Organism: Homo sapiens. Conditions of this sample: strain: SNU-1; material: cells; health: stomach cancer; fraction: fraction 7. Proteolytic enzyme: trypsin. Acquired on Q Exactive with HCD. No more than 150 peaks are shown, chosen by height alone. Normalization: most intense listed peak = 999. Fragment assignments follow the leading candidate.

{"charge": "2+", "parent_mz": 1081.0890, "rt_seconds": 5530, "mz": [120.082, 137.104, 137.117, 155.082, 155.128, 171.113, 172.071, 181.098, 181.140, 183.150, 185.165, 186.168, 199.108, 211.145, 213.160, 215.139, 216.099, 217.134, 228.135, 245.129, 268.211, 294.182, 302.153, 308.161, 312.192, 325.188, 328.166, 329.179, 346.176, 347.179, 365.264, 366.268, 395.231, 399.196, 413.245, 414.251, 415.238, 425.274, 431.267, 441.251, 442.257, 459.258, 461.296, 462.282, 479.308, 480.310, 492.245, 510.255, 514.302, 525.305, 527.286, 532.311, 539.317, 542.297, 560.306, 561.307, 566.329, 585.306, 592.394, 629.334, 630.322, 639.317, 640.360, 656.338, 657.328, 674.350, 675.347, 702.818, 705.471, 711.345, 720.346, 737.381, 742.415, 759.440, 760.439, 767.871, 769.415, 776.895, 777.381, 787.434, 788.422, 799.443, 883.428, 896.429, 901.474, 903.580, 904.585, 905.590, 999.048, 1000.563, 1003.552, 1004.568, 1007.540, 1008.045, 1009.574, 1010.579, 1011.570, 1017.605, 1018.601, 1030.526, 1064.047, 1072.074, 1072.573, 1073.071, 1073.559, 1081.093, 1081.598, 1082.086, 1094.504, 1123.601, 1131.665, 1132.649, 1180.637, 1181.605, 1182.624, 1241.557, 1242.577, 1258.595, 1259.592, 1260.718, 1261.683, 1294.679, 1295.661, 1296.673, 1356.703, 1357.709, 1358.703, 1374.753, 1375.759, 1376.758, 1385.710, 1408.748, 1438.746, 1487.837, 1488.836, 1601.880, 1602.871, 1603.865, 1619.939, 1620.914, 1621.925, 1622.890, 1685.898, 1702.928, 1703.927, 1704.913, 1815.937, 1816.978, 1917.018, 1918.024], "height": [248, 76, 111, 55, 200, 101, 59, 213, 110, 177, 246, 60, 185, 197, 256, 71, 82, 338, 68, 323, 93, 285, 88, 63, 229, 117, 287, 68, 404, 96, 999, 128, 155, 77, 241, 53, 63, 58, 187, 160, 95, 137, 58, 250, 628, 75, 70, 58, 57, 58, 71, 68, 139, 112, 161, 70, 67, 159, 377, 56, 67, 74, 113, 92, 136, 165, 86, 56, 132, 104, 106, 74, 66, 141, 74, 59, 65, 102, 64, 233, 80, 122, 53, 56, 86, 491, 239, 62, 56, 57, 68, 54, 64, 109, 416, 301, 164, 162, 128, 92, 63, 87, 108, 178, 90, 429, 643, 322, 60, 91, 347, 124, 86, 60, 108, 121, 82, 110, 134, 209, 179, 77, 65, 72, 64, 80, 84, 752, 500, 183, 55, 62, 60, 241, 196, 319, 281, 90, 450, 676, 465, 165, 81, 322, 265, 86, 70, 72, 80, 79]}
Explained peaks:
155.128	y1 +K[Label:13C(6)15N(2)]
268.211	y2 +I
365.264	y3 +P
479.308	y4 +N
592.394	y5 +L
705.471	y6 +L
903.580	y8 +PT
1017.605	y9 +N
1131.665	y10 +N
566.329	y10^2
1260.718	y11 +E
1374.753	y12 +N
1487.837	y13 +I
1601.880	y14 +N
1702.928	y15 +T
1917.018	y17 +TL
1007.540	y18^2 +P
245.129	b2 +FP
346.176	b3 +T
459.258	b4 +L
560.306	b5 +T
674.350	b6 +N
787.434	b7 +I
901.474	b8 +N
1030.526	b9 +E
1258.595	b11 +NN
137.117	y1-H2O
461.296	y4-H2O
462.282	y4-NH3
1357.709	y12-NH3
1685.898	y15-NH3
999.048	y18-NH3^2
328.166	b3-H2O
441.251	b4-H2O
542.297	b5-H2O
656.338	b6-H2O
657.328	b6-NH3
769.415	b7-H2O
1241.557	b11-NH3
217.134	a2
431.267	a4
532.311	a5
759.440	a7
1072.074	precursor-H2O^2
1081.093	precursor^2
171.113	PT-CO internal
181.098	PT-H2O internal
183.150	PI-CO internal
199.108	PT internal
211.145	PI internal
215.139	TL internal
216.099	TN internal
228.135	NI internal
294.182	PTL-H2O internal
312.192	PTL internal
325.188	LNP internal
425.274	PTLL internal
527.286	PTLTN internal
539.317	PTLLN internal
120.082	immonium F
347.179	b3 isotope
366.268	y3 isotope
442.257	b4-H2O isotope
480.310	y4 isotope
561.307	b5 isotope
675.347	b6 isotope
760.439	a7 isotope
904.585	y8 isotope
905.590	y8 2nd isotope
1008.045	y18^2 isotope
1018.601	y9 isotope
1072.573	precursor-H2O^2 isotope
1073.071	precursor-H2O^2 2nd isotope
1081.598	precursor^2 isotope
1259.592	b11 isotope
1358.703	y12-NH3 isotope
1375.759	y12 isotope
1376.758	y12 2nd isotope
1488.836	y13 isotope
1602.871	y14 isotope
1603.865	y14 2nd isotope
1703.927	y15 isotope
1918.024	y17 isotope
Best match: FPTLTNINENNPTLLNPIK[Label:13C(6)15N(2)] [confident]
PTMs: a heavy SILAC label on K19
Formula: C91[13C]6H157N23[15N]2O30
Theoretical neutral mass: 2160.1670 Da
Error: -1.7 ppm
Matched intensity: 67%
Cleavages seen: 17 of 18
Protein match: NADH-ubiquinone oxidoreductase chain 5 (MT-ND5, P03915)
Residues: 437-455
Taxon: Homo sapiens
Observed mass: 2160.163 Da
Order taken from the database: P12-T13